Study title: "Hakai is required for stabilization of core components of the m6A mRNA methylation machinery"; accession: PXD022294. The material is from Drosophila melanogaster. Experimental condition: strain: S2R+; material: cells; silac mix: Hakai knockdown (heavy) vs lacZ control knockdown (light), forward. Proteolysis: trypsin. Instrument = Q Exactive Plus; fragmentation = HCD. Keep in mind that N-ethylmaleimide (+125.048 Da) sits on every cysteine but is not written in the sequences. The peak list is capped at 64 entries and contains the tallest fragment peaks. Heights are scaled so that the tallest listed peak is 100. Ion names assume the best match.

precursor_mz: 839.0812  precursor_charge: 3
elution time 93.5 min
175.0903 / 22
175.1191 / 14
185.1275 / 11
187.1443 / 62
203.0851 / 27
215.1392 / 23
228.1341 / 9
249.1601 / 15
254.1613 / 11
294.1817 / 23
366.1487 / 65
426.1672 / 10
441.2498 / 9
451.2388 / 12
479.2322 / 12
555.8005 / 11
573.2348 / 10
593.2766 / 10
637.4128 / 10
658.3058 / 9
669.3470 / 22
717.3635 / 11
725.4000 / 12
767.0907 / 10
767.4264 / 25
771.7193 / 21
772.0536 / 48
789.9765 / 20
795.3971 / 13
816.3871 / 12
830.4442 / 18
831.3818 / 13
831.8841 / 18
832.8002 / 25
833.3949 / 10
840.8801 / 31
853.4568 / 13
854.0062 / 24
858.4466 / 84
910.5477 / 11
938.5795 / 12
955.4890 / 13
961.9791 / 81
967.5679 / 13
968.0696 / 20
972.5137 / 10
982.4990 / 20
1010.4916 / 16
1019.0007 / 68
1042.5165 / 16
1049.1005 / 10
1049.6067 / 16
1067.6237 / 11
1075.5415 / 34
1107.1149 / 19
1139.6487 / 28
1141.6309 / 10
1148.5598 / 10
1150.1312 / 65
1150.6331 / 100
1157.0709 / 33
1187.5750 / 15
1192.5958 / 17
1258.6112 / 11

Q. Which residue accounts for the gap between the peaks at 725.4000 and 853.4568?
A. The step is 128.0568; glutamine (Q) has residue mass 128.0586 and matches it.

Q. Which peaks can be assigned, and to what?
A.
- y2 +FK, 294.1817
- y3 +F, 441.2498
- y6 +GNL, 725.4000
- y7 +Q, 853.4568
- y8 +E, 982.4990
- y9++ +K, 555.8005
- y16++, 961.9791
- y17++ +N, 1019.0007
- y18++ +I, 1075.5415
- y18+++, 717.3635
- y19++ +Y, 1157.0709
- y19+++, 771.7193
- y20++ +A, 1192.5958
- y20+++, 795.3971
- b2 +MA, 203.0851
- b3 +Y, 366.1487
- b4 +I, 479.2322
- b5 +N, 593.2766
- b14++, 831.8841
- y17-NH3++, 1010.4916
- y19-NH3++, 1148.5598
- a2, 175.0903
- a4, 451.2388
- parent-NH3+++, 833.3949
- y19+++ isotope, 772.0536

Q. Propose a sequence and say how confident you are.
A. MAYINPEKAEEEKEQGNLFFK (very high)